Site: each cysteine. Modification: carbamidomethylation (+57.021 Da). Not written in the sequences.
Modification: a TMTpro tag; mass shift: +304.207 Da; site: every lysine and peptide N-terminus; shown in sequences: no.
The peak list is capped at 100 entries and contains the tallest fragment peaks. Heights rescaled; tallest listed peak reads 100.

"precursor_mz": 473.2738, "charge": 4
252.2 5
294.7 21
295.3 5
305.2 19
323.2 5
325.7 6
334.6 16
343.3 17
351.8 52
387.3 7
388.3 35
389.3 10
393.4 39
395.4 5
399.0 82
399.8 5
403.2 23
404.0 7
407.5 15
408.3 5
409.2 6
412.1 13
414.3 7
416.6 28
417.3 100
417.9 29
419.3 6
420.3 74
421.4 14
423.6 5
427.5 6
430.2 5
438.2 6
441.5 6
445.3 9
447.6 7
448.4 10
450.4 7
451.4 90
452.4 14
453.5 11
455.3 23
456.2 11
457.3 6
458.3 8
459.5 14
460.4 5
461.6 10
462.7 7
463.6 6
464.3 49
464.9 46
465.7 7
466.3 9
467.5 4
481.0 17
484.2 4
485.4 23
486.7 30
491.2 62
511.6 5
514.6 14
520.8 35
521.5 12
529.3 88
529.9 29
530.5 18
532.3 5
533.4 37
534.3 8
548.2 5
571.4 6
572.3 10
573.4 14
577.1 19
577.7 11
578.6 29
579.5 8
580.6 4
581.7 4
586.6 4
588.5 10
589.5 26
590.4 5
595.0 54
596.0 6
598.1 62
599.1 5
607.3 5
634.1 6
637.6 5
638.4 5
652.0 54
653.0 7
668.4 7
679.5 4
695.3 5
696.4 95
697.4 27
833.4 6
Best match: DLYHILENHK
Confidence: 99%
PTMs: only the fixed ones
Share of listed intensity explained: 48%
From protein: SIX homeobox 3 (Six3, A0ABK0LYU8)
Residues: 199-208
Protein's organism: Rattus norvegicus
Residues the ladder does not order: I5-E7
Peak assignments:
417.3,b4^2
696.4,b3
451.4,y1
529.3,y6^2
399.0,y7^3
420.3,b1
491.2,y9^3
598.1,y7^2
652.0,b8^2
595.0,b7^2
351.8,y3^2
533.4,b2
697.4,b3 iso1
421.4,b1 iso1
452.4,y1 iso1
588.5,y2
534.3,b2 iso1
668.4,a3
833.4,b4

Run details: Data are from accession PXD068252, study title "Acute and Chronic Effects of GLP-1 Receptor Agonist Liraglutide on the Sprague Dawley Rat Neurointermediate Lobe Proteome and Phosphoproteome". organism=Rattus norvegicus. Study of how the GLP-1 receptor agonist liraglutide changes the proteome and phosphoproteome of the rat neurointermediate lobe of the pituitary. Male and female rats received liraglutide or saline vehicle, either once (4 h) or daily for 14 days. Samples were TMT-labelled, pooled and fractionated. Sample details: material: neurointermediate lobe of pituitary; strain: Sprague Dawley; fraction: 10. Enzyme used for proteolysis: trypsin. The peptide ions were fragmented by CID; the mass spectrometer was Orbitrap Fusion Lumos. Low-resolution MS/MS; allow 0.5 m/z on fragment masses.